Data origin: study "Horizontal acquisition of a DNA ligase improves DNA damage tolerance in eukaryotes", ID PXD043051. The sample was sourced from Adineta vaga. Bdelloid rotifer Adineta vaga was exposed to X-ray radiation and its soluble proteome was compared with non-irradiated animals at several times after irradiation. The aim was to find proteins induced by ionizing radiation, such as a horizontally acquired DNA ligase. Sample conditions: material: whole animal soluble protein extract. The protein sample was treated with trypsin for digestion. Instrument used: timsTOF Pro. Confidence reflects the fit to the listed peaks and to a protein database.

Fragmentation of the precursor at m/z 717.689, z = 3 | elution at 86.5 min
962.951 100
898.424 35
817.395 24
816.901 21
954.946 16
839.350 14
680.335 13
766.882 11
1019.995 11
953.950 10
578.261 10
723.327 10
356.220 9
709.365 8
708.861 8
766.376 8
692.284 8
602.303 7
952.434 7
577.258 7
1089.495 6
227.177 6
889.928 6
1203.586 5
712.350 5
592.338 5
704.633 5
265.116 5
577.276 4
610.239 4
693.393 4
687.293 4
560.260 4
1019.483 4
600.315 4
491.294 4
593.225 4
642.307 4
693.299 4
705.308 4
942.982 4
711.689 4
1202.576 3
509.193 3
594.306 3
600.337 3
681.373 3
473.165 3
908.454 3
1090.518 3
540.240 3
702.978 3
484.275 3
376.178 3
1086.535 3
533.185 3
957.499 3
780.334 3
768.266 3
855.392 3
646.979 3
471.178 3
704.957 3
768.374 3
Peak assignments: none made
Possible identities: none found